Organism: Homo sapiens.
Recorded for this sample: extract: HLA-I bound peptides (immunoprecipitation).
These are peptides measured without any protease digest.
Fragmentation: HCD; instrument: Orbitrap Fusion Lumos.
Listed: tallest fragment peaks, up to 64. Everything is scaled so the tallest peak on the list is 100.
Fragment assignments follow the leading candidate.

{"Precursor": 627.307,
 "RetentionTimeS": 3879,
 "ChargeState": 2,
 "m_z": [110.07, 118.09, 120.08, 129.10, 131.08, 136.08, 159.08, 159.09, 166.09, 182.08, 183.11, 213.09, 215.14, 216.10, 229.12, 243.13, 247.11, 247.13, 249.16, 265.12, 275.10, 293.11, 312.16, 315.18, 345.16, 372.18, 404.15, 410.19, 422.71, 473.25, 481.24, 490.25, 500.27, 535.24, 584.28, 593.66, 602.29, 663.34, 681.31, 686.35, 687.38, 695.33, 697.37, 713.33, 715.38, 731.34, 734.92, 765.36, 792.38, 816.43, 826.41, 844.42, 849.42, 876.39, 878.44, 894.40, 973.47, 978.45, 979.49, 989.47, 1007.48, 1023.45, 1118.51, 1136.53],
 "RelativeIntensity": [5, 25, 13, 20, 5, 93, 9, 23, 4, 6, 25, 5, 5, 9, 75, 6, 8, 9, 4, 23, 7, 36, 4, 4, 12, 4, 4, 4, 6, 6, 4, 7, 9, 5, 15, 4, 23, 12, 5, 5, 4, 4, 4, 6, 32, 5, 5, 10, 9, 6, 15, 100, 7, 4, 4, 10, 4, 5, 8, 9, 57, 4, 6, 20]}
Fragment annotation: 118.09 y1, 247.13 y2, 410.19 y3, 159.08 b2, 345.16 b3, 473.25 b4, 602.29 b5, 715.38 b6, 844.42 b7, 422.71 b7^2, 1007.48 b8, 1136.53 b9, 229.12 y2-18, 584.28 b5-18, 697.37 b6-18, 826.41 b7-18, 989.47 b8-18, 1118.51 b9-18, 131.08 a2, 687.38 a6, 816.43 a7, 979.49 a8, 215.14 EI-28 internal, 243.13 EI internal, 265.12 EY-28 internal, 275.10 EY-18 internal, 293.11 EY internal, 315.18 WK internal, 372.18 EIE internal, 500.27 KEIE internal, 535.24 EIEY internal, 136.08 imm. Y, 159.09 imm. W
ID: TGWKEIEYEV 99%
Modified residues: none; Elemental formula: C58H84N12O19; Calculated monoisotopic mass: 1252.5976 Da; Observed mass: 1252.599 Da; Order not shown by the fragments: T1-G2